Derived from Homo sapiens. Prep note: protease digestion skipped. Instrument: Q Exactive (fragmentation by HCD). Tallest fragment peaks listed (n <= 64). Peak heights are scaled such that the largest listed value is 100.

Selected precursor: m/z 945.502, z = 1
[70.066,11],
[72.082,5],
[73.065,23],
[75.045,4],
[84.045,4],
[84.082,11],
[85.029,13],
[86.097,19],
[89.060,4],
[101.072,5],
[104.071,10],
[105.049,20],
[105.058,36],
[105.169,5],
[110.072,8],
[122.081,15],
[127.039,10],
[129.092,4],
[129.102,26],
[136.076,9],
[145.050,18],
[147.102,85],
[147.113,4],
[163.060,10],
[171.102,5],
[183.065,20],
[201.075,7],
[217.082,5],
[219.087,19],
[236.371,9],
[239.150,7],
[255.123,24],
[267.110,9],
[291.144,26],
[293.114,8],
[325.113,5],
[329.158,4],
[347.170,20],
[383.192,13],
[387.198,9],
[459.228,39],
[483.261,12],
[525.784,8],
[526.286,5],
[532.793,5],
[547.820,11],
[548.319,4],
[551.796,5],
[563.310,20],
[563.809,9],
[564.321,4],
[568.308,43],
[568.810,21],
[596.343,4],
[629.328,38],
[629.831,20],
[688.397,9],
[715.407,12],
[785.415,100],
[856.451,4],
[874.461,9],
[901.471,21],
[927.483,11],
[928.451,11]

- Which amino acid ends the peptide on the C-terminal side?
  Alanine, symbol A.

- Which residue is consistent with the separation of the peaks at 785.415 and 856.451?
  A residue mass of 71.037, that of alanine (A), matches the observed gap of 71.036.

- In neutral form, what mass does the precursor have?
  Mass (neutral) 944.495 Da, computed as (m/z − 1.00728) × 1.

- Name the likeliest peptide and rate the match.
  TERLIGDAA
P(correct): 98%

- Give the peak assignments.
    715.41 y7
  387.20 b3
  785.42 b7
  856.45 b8
  483.26 b4-NH3
  596.34 b5-NH3
  927.48 p-H2O
  84.05 immonium E-H2O
  86.10 immonium L/I

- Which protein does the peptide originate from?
  Heat shock-related 70 kDa protein 2 (HSPA2, P54652), residues 48 to 56 (other genes whose proteins hold it: 3).

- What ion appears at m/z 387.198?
  m/z 387.198 corresponds to b3, i.e. the first 3 residues (TER), charge 1+.

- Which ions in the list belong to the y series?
  y7.